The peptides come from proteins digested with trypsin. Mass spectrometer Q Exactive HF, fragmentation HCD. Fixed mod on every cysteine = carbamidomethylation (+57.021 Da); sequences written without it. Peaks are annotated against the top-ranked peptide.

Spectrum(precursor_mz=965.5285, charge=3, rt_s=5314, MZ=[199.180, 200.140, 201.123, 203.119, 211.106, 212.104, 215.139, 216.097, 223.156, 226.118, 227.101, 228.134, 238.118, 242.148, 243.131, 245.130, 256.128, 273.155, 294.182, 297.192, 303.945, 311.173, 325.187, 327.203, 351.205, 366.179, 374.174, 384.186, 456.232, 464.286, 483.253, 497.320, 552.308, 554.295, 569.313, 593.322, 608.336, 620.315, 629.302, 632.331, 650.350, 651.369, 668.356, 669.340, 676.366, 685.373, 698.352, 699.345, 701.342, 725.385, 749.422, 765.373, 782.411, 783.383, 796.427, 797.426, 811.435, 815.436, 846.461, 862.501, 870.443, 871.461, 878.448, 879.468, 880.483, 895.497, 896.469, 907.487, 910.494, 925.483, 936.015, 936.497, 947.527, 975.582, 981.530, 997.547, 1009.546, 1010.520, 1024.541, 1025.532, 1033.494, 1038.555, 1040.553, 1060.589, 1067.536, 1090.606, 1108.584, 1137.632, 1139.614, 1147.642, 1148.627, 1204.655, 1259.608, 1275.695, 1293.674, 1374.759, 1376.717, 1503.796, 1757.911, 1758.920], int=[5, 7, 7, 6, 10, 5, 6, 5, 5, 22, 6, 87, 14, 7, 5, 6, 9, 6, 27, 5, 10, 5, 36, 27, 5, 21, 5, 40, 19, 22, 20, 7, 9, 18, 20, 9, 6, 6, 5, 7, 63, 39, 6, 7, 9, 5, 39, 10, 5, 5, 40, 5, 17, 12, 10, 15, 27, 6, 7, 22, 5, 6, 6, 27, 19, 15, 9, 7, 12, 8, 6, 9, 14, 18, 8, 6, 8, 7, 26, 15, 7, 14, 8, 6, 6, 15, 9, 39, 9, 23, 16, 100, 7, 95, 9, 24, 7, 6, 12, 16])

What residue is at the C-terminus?
Lysine (K).

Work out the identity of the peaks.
{"294.18": "y2+ +FK", "464.29": "y4+ +GI", "593.32": "y5+ +E", "650.35": "y6+ +G", "749.42": "y7+ +V", "862.50": "y8+ +L", "975.58": "y9+ +L", "1090.61": "y10+ +D", "1147.64": "y11+ +G", "1204.66": "y12+ +G", "1275.70": "y13+ +A", "1374.76": "y14+ +V", "1757.91": "y18+", "879.47": "y18++", "936.02": "y19++ +L", "228.13": "b2+ +VQ", "327.20": "b3+ +V", "552.31": "b5+ +PQ", "782.41": "b7+ +VM", "895.50": "b8+ +L", "1024.54": "b9+ +E", "1137.63": "b10+ +L", "632.33": "y6-H2O+", "211.11": "b2-NH3+", "1503.80": "b14-NH3+", "200.14": "a2+", "215.14": "int. LE-CO", "226.12": "int. PQ", "238.12": "int. PGT-H2O", "243.13": "int. LE", "245.13": "int. ML", "256.13": "int. PGT", "325.19": "int. QVP", "374.17": "int. MLE", "384.19": "int. PGTQ", "483.25": "int. PGTQV", "554.30": "int. PGTQVA", "569.31": "int. PQVML", "698.35": "int. PQVMLE", "1758.92": "y18+ isotope"}

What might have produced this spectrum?
VQVPQVMLELPGTQVAGGDLLVGEGIFK (0.99)

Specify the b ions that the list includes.
b2, b3, b5, b7, b8, b9 and b10.

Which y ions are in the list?
y2, y4, y5, y6, y7, y8, y9, y10, y11, y12, y13, y14, y18 and y19.

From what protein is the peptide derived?
Periaxin (Prx, O55103), residues 1121 to 1148.

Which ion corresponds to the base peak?
Ion y12+ is the peak at m/z 1204.655: the last 12 residues (GGDLLVGEGIFK), charge 1+.